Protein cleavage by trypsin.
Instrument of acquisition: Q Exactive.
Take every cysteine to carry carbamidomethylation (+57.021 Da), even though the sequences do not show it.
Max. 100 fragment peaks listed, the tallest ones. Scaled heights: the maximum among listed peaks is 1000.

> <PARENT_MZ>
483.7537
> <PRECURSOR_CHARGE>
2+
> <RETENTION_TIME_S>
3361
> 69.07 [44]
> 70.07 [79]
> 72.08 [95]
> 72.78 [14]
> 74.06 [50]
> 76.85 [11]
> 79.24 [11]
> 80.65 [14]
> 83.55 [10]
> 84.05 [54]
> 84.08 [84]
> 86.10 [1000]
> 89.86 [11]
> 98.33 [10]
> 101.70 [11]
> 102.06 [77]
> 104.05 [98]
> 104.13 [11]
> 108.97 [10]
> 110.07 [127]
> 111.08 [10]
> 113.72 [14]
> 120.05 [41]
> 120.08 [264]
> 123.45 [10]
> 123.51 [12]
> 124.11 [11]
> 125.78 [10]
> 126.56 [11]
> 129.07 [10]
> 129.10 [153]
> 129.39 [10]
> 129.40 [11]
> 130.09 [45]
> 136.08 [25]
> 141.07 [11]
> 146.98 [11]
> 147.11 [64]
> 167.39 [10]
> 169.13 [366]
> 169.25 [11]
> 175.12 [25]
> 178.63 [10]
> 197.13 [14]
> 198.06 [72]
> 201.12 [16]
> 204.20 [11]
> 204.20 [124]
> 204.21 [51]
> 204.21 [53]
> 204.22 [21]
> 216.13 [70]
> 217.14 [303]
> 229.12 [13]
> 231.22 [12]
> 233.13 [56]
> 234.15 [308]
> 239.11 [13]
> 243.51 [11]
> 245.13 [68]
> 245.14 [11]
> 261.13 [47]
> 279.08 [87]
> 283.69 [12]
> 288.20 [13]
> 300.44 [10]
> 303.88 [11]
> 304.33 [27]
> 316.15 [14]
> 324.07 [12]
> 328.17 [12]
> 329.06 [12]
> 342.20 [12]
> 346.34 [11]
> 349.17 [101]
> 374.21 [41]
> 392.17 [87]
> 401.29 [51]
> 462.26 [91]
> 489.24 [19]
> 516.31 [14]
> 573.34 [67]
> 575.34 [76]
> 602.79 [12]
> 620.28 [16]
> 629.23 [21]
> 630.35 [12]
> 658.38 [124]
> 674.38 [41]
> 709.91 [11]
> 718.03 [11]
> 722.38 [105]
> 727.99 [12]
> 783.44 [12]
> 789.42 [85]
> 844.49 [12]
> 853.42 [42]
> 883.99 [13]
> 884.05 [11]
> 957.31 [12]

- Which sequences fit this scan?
  IMM(+15.99)ILDSK
Chance of being right: 99%

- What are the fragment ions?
  y1 147.11, y2 234.15, y3 349.17, y4 462.26, y5 575.34, y6 722.38, y7 853.42, b2 245.13, b3 392.17, y1-H2O 129.10, y1-NH3 130.09, y2-H2O 216.13, y6-CH4SO 658.38, y7-CH4SO 789.42, b3-CH4SO 328.17, a2 217.14, int. LD-CO 201.12, int. LD 229.12, int. M(+15.99)I-CO 233.13, int. M(+15.99)I 261.13, int. MM(+15.99) 279.08, int. LDS 316.15, int. ILD 342.20, int. M(+15.99)IL 374.21, int. M(+15.99)ILD 489.24, K-NH3 immonium 84.08, L/I immonium 86.10, M immonium 104.05